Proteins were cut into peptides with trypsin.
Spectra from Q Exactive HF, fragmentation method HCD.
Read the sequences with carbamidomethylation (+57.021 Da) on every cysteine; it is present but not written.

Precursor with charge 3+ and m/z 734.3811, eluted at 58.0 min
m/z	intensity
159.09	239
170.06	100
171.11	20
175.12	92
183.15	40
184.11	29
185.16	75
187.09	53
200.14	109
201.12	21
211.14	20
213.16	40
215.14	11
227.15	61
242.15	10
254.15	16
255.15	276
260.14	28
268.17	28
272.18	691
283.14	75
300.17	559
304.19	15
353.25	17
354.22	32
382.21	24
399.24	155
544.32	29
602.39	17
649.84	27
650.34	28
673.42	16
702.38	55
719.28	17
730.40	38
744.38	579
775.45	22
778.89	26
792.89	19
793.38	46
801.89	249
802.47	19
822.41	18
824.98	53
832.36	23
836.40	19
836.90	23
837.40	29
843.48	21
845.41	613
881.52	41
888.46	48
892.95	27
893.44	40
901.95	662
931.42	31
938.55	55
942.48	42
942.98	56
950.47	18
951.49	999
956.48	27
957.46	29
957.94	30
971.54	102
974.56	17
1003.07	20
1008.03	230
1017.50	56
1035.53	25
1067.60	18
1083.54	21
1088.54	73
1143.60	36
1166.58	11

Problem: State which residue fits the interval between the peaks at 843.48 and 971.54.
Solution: The two peaks differ by 128.06; this matches glutamine (Q), residue mass 128.06.

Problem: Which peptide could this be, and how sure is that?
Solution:
1. WLVISN(deam)GMRGDQLWQQLR | 99%

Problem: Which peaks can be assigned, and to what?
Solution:
159.09	W immonium
175.12	y1
185.16	internal LV-CO
201.12	internal IS
213.16	internal LV
242.15	internal QL
272.18	a2
300.17	b2
399.24	b3
544.32	y4
650.34	y10 2+
730.40	y5
744.38	y12 2+
792.89	y13-H2O 2+
793.38	y13-NH3 2+
801.89	y13 2+
836.40	y14-H2O 2+
836.90	y14-NH3 2+
837.40	y14-NH3 2+ isotope
843.48	y6
845.41	y14 2+
892.95	y15-H2O 2+
893.44	b15 2+
901.95	y15 2+
942.48	y16-H2O 2+
942.98	y16-NH3 2+
951.49	y16 2+
971.54	y7
1008.03	y17 2+
1143.60	y9